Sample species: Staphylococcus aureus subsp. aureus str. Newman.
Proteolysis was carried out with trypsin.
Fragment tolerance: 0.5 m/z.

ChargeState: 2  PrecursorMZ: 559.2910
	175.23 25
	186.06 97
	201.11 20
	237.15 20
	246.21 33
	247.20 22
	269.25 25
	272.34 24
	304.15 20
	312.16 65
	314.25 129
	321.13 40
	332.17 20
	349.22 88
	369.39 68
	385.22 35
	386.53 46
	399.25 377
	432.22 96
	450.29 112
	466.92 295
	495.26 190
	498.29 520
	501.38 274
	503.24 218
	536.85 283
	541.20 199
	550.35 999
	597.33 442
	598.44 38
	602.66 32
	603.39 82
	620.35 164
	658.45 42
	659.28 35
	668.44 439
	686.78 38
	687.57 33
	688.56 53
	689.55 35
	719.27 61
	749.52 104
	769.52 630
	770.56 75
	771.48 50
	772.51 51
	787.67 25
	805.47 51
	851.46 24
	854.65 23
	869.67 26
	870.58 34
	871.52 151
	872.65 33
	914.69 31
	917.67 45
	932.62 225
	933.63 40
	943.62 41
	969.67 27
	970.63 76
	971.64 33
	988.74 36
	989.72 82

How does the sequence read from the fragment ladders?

Precursor: m/z 559.2910; charge: 2+; neutral mass: 1116.567 Da.

y series read C-terminus first; origin at water plus a proton (19.018):
y1 175.23: +156.21 = R
y2 312.16: +136.93 = H
y3 399.25: +87.09 = S
y4 498.29: +99.04 = V
y5 597.33: +99.04 = V
y6 668.44: +71.11 = A
y7 769.52: +101.08 = T
y8 932.62: +163.10 = Y
y9 989.72: +57.10 = G
Final y -> MH+: 127.85 = A with the terminal +57.02

b series, N-terminal residue first, counted from a proton (1.007):
b2 186.06: +185.05 = tentatively A + N, or G + K/Q, order unknown
b3 349.22: +163.16 = Y
b4 450.29: +101.07 = T
b6 620.35: +170.06 = tentatively A + V, or G + L/I, order unknown
b ion 943.62: +323.27 = tentatively C(+57.02) + Y, or H + W, order unknown
Gap between the last b ion and the whole peptide (MH+, less water): 155.94 = R

Sequence matched: [+57.0215]-AGYTAVVSHR (theoretical mass 1116.568 Da).

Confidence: 0.85
Peak annotations: 175.23 [y1+], 186.06 [b2+], 312.16 [y2+], 321.13 [a3+], 349.22 [b3+], 399.25 [y3+], 432.22 [b4-H2O+], 450.29 [b4+], 466.92 [y8++], 495.26 [y9++], 498.29 [y4+], 503.24 [b5-H2O+], 550.35 [parent-H2O++], 597.33 [y5+], 598.44 [y5+ M+1], 620.35 [b6+], 668.44 [y6+], 769.52 [y7+], 770.56 [y7+ M+1], 932.62 [y8+], 933.63 [y8+ M+1], 943.62 [b9+], 989.72 [y9+]